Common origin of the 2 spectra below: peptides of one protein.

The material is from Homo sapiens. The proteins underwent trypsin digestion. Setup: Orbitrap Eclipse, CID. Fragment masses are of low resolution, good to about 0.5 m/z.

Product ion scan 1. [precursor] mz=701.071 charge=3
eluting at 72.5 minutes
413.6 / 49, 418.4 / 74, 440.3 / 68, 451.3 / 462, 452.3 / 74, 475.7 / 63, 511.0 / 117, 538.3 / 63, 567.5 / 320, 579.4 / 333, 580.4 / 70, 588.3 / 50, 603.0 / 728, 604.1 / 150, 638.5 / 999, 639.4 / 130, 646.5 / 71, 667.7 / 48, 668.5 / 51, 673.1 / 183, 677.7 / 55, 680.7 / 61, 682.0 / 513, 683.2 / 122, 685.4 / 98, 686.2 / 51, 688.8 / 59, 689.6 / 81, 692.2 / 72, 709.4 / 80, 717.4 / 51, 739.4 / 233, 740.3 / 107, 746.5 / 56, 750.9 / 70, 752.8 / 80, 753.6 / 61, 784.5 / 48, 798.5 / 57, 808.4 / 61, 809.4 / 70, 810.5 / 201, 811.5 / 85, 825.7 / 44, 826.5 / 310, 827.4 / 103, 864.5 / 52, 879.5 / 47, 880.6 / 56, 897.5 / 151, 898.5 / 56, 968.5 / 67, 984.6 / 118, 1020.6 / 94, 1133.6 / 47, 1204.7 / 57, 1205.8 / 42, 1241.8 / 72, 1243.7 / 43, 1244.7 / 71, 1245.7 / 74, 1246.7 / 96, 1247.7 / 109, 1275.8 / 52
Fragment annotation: 451.3 -> y1 | 579.4 -> y2 | 739.4 -> y3 | 826.5 -> y4 | 897.5 -> y5 | 968.5 -> y6 | 646.5 -> y9++ | 746.5 -> y11++ | 709.4 -> b4 | 810.5 -> b5 | 1020.6 -> b7 | 511.0 -> b7++ | 1133.6 -> b8 | 567.5 -> b8++ | 1204.7 -> b9 | 603.0 -> b9++ | 1275.8 -> b10 | 638.5 -> b10++ | 682.0 -> b11++ | 808.4 -> y4-H2O | 809.4 -> y4-NH3 | 673.1 -> b11-H2O++ | 752.8 -> b12-H2O++ | 1247.7 -> a10 | 452.3 -> y1 M+1 | 580.4 -> y2 M+1 | 740.3 -> y3 M+1 | 811.5 -> b5 M+1 | 827.4 -> y4 M+1 | 898.5 -> y5 M+1 | 1205.8 -> b9 M+1
Possible identities:
* (tmtpro)-SFAVTPILAASC(cam)QK(tmtpro) 99%

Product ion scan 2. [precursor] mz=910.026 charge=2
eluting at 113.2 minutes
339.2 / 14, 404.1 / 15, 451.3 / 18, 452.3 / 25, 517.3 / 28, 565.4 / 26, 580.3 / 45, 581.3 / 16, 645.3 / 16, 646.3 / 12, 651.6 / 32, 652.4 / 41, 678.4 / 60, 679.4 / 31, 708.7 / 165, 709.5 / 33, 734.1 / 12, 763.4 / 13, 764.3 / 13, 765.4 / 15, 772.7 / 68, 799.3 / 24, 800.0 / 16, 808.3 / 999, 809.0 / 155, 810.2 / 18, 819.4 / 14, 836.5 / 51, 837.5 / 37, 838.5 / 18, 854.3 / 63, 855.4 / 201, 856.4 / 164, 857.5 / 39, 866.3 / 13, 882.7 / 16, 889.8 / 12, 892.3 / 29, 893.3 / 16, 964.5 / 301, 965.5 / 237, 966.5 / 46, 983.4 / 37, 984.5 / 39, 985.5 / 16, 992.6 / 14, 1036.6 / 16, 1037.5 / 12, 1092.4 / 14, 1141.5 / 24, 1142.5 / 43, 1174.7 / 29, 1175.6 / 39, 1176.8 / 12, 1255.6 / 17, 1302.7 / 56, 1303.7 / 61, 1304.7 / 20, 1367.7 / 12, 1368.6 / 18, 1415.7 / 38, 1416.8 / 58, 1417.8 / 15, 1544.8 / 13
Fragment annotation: 404.1 -> y3 | 517.3 -> y4 | 645.3 -> y5 | 855.4 -> y7 | 983.4 -> y8 | 1141.5 -> y10 | 452.3 -> b1 | 565.4 -> b2 | 678.4 -> b3 | 836.5 -> b5 | 964.5 -> b6 | 1174.7 -> b8 | 1302.7 -> b9 | 1415.7 -> b10 | 679.4 -> b3 M+1 | 965.5 -> b6 M+1
Possible identities:
* (tmtpro)-FLLSAQPLQLQAW 99%

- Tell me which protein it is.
  Arrestin-C (ARR3, P36575).

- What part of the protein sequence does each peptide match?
  FLLSAQPLQLQAW (187-199), SFAVTPILAASCQK (268-281).

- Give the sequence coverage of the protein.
  A total of 27 of 388 residues (7%).